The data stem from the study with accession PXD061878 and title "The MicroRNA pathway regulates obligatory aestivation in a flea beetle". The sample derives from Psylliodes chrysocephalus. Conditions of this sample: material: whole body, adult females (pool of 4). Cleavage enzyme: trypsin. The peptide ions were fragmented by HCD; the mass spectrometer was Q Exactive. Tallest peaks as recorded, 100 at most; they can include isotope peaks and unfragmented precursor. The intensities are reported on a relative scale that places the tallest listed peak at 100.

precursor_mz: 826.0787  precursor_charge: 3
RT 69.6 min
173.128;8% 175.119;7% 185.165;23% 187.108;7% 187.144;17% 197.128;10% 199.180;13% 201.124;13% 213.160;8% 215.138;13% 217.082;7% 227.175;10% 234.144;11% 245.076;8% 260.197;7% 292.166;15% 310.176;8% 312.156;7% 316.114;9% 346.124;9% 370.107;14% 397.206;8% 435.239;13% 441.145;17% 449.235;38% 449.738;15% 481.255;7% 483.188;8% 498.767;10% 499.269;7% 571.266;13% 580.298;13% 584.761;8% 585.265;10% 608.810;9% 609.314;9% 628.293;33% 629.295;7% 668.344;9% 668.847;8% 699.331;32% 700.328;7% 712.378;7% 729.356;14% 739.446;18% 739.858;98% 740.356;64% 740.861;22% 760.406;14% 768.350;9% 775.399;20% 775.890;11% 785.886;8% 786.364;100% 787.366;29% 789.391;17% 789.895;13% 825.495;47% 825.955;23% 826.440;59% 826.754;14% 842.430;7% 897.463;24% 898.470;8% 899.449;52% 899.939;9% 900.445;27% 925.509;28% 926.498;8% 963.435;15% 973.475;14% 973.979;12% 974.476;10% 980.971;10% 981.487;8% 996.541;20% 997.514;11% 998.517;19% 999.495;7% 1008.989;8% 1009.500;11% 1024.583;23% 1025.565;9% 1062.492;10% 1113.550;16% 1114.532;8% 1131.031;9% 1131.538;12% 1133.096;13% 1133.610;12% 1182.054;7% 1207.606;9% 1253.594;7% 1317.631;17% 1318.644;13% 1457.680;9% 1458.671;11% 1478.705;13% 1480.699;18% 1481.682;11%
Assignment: [Gln->pyro-Glu]-QLYKPFHVYGFDVLSAGSSYSK, probability 99%
Mods: cyclisation to pyroglutamate on the N-terminus; Formula: C118H166N26O33; Precursor mass error: +1.3 ppm; Intensity explained: 56%; Cleavages seen: 15 of 21; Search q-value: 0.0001; Protein match: Transmembrane protein 177 (PSYICH_LOCUS15005, A0A9P0D7U0); Residues: 83-104; Order taken from the database: Q1-K4, P5-F6, S21-K22
Annotation: 234.144 y2, 397.206 y3, 571.266 y5, 628.293 y6, 699.331 y7, 786.364 y8, 899.449 y9, 998.517 y10, 1113.550 y11, 1317.631 y13, 1480.699 y14, 980.971 y18++, 760.406 b6, 897.463 b7, 449.235 b7++, 996.541 b8, 498.767 b8++, 580.298 b9++, 608.810 b10++, 1478.705 b12, 739.858 b12++, 789.391 b13++, 768.350 y8-H2O, 981.487 y10-NH3, 197.128 a2, 173.128 internal LS-CO, 185.165 internal VL-CO, 201.124 internal LS, 213.160 internal VL, 292.166 internal YK, 481.255 internal PFHV, 483.188 internal YGFD, 449.738 b7++ M+1, 499.269 b8++ M+1, 609.314 b10++ M+1, 629.295 y6 M+1, 700.328 y7 M+1, 740.356 b12++ M+1, 740.861 b12++ M+2, 787.366 y8 M+1, 789.895 b13++ M+1, 898.470 b7 M+1, 900.445 y9 M+1, 1318.644 y13 M+1